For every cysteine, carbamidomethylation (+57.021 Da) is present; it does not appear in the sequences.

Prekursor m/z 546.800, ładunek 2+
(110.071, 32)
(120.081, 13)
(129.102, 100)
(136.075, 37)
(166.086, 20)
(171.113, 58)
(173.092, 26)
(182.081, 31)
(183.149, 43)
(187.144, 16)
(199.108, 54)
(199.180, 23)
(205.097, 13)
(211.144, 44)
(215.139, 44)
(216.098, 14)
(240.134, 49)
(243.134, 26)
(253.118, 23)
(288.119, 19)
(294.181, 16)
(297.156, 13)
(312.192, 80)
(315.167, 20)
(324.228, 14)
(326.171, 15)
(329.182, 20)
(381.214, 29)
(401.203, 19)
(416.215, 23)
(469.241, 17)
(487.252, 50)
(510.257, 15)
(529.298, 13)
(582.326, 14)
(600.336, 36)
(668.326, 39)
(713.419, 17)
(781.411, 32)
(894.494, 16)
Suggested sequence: TPLISAEKAY
Estimated confidence: 99%
Cleavages seen: 7 of 9
Neutral mass: 1091.585 Da
Fragment assignments: b3 (312.192), a2 (171.113), b2 (199.108), y6 (668.326), imm(Y) (136.075), y7 (781.411), y1 (182.081), y3 (381.214), int. SAEK (416.215), y2 (253.118), int. AEK (329.182), int. ISAE (401.203), int. SAE (288.119), b3-H2O (294.181), y8 (894.494), y4 (510.257), int. PLI (324.228)

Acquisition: Taxonomy: Caenorhabditis elegans. Conditions of this sample: strain: syp-4::ha(ie29); gfp::cosa-1(meIs8); genotype: HA-tagged SYP-4, GFP-tagged COSA-1; material: meiotic nuclei from germline; time: young adult (48 hours after L1); medium: peptone-enriched nematode growth medium with E. coli OP50; treatment: bait: anti-HA antibody (SYP-4::HA); extract: anti-HA immunoprecipitation, in-gel digestion. The enzyme used for digestion was chymotrypsin.